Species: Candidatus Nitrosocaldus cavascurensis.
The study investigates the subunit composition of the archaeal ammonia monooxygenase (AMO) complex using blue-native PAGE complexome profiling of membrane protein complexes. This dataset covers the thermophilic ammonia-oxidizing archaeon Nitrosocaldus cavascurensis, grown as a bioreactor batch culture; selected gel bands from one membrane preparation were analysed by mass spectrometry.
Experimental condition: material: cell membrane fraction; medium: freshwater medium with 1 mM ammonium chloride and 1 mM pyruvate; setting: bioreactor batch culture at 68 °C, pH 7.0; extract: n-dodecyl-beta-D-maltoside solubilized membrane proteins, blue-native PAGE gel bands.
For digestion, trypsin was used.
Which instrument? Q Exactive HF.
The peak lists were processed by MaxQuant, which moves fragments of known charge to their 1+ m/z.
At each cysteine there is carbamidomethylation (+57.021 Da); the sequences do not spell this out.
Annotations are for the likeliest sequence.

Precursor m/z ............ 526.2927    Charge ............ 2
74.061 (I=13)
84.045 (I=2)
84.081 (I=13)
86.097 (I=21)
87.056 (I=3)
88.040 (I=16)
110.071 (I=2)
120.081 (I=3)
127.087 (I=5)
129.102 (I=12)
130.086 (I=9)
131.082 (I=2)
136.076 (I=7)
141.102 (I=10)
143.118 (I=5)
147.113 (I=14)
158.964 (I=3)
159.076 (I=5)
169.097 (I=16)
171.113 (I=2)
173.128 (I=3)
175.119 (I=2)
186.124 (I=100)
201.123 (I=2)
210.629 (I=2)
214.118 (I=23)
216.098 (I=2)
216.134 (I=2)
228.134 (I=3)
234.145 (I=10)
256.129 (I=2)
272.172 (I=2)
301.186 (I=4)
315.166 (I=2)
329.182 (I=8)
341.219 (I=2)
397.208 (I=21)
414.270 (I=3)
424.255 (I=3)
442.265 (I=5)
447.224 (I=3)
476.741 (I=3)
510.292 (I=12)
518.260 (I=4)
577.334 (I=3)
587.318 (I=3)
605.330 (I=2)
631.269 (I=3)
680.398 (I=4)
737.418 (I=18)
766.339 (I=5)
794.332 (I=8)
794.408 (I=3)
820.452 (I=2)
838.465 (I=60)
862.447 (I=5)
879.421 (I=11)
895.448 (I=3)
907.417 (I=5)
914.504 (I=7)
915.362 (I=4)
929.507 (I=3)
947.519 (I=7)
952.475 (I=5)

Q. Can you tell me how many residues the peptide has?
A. It contains 10 residues.

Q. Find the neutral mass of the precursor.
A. (m/z − 1.00728) × 2 = 1050.571 Da.

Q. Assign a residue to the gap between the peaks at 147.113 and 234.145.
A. The two peaks differ by 87.032; this matches serine (S), residue mass 87.032.

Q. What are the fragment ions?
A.
147.113 → y1
234.145 → y2
397.208 → y3
510.292 → y4
680.398 → y6
737.418 → y7
838.465 → y8
214.118 → b2
315.166 → b3
129.102 → y1-H2O
130.086 → y1-NH3
216.134 → y2-H2O
820.452 → y8-H2O
87.056 → a1
186.124 → a2
131.082 → int(TG-CO)
143.118 → int(GI-CO)
159.076 → int(TG)
171.113 → int(GI)
173.128 → int(VT-CO)
201.123 → int(VT)
216.098 → int(TGG)
228.134 → int(GGI)
329.182 → int(TGGI)
341.219 → int(GGIL)
74.061 → imm. T
84.081 → imm. K-NH3
86.097 → imm. L/I
136.076 → imm. Y

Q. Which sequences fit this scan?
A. NVTGGILYSK (confidence 99%)

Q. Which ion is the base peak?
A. The m/z 186.124 peak is a2, meaning the first 2 residues (NV), charge 1+, minus CO.

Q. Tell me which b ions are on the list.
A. b2 and b3.

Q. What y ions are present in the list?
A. y1, y2, y3, y4, y6, y7 and y8.

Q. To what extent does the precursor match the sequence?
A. With a calculated m/z of 526.2928, the error comes to -0.1 ppm.